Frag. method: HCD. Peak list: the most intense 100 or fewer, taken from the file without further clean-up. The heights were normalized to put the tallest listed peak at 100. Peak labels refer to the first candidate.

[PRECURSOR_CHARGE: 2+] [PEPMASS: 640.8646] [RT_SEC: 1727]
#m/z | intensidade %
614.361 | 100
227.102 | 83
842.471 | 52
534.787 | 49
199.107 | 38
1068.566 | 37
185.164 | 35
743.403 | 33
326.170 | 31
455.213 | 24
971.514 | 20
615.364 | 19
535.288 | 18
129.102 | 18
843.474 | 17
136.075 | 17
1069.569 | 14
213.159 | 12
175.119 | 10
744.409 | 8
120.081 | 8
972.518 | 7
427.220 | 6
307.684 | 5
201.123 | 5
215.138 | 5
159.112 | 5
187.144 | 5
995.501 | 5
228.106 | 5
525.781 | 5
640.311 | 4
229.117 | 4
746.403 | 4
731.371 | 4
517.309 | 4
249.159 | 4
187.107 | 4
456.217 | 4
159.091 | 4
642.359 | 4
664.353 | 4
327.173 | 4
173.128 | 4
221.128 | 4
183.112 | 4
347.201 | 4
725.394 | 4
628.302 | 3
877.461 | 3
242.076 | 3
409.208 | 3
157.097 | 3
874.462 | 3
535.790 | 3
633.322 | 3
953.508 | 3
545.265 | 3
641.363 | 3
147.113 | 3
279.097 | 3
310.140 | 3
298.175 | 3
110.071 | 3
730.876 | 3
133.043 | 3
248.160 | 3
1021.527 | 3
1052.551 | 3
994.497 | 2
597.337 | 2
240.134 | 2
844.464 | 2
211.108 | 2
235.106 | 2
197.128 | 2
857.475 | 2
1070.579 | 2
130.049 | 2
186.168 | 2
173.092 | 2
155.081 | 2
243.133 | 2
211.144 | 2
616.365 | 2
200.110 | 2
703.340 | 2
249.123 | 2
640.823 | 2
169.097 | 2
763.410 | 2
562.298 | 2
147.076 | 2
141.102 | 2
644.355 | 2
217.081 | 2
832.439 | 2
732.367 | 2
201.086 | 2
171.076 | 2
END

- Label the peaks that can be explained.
  175.119 y1+ +R, 347.201 y3+ +TA, 517.309 y5+ +GL, 614.361 y6+ +P, 307.684 y6++, 743.403 y7+ +E, 842.471 y8+ +V, 971.514 y9+ +E, 1068.566 y10+ +P, 534.787 y10++, 213.159 b2+ +VL, 597.337 y6-NH3+, 725.394 y7-H2O+, 953.508 y9-H2O+, 525.781 y10-H2O++, 746.403 b7-H2O+, 185.164 a2+, 155.081 int(PG), 173.092 int(TA), 187.144 int(LT-CO), 197.128 int(LT-H2O), 199.107 int(PE-CO), 201.123 int(EV-CO), 211.108 int(EV-H2O), 211.144 int(LP), 215.138 int(LT), 227.102 int(PE), 229.117 int(EV), 326.170 int(PEV), 455.213 int(PEVE), 186.168 a2+ 13C, 200.110 int(PE-CO) 13C, 228.106 int(PE) 13C, 327.173 int(PEV) 13C, 456.217 int(PEVE) 13C, 535.288 y10++ 13C, 535.790 y10++ 13C2, 615.364 y6+ 13C, 616.365 y6+ 13C2, 744.409 y7+ 13C, 843.474 y8+ 13C, 972.518 y9+ 13C, 1069.569 y10+ 13C, 1070.579 y10+ 13C2

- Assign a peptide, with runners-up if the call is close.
  VLPEVEPGLTAR [high, 99%]

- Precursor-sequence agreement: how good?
  The m/z calculates to 640.8641, so the error is +0.8 ppm.

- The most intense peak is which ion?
  m/z 614.361: y6+, the last 6 residues (PGLTAR), charge 1+.

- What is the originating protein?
  Syndecan-1 (SDC1, P18827), residues 106 to 117.

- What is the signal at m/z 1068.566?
  The annotation at m/z 1068.566 is y10+, which stands for the last 10 residues (PEVEPGLTAR), charge 1+.